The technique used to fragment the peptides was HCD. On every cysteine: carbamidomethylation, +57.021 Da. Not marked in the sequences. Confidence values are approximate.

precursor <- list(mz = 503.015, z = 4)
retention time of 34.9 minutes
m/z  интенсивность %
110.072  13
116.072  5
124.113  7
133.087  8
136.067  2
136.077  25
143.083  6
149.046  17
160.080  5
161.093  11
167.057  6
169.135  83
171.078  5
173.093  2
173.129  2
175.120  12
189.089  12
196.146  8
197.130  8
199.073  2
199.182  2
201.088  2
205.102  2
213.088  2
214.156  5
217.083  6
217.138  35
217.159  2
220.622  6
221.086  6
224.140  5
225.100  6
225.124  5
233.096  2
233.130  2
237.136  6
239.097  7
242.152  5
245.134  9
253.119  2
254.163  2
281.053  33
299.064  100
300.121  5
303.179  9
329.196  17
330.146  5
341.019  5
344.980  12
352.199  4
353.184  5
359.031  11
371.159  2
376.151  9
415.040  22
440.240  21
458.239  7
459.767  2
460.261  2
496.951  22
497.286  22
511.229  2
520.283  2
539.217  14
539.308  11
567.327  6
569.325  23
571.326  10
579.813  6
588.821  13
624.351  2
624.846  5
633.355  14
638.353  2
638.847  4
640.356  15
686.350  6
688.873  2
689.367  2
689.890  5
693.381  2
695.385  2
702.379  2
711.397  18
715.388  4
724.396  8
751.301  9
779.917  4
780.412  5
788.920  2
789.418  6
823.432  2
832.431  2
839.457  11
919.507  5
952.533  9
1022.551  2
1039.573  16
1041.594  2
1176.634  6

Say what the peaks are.
y1 (175.120), y2 (303.179), y3 (440.240), y3^2 (220.622), y4 (539.308), y5 (640.356), y6 (711.397), y7 (839.457), y8 (952.533), y9 (1039.573), y9^2 (520.283), y10 (1176.634), y10^2 (588.821), y11^2 (638.353), y12^2 (688.873), y13^2 (724.396), y14^2 (788.920), y15^2 (832.431), b2 (245.134), y6-18 (693.381), y9-17 (1022.551), y10-18^2 (579.813), y13-18^2 (715.388), y14-18^2 (779.917), y14-17^2 (780.412), y15-18^2 (823.432), a2 (217.138), imm(H) (110.072)

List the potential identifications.
LMTSEATVHSLQATVHQR (99%)

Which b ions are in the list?
b2.

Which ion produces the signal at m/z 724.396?
What appears at m/z 724.396 is y13^2, namely the last 13 residues (ATVHSLQATVHQR), charge 2+.